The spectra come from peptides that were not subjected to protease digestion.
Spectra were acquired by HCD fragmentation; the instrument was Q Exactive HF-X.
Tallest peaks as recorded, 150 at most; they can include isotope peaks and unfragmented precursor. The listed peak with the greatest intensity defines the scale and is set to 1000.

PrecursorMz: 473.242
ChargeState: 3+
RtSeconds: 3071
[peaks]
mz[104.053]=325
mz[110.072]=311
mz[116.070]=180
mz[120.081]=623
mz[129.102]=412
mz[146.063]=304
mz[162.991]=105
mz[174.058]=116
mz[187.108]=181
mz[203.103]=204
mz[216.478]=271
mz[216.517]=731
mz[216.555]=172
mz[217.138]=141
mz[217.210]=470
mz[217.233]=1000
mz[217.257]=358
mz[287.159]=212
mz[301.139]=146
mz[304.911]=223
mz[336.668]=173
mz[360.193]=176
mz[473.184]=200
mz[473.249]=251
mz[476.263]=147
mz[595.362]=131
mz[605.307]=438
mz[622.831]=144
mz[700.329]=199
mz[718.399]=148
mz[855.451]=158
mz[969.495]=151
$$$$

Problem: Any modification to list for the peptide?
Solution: Yes - acetylation on the N-terminus.

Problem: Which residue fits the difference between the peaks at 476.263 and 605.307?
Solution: The two peaks differ by 129.044; this matches glutamate (E), residue mass 129.043.

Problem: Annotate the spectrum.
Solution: 104.053 is imm. M | 110.072 is imm. H | 120.081 is imm. F | 146.063 is a1 | 174.058 is b1 | 476.263 is y4 | 605.307 is y5 | 622.831 is y10^2 | 700.329 is b5 | 718.399 is y6 | 855.451 is y7 | 969.495 is y8

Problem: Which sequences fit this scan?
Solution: (ac)-MFKNHLEMIGR (prob. 0.99)

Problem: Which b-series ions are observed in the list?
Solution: b1 and b5.

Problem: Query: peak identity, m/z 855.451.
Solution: m/z 855.451 represents y7, namely the last 7 residues (HLEMIGR), charge 1+.

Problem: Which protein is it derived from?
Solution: Myofilin (HERILL_LOCUS15006, A0A7R8V4S6), residues 1 to 11.

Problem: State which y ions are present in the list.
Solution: y4, y5, y6, y7, y8 and y10.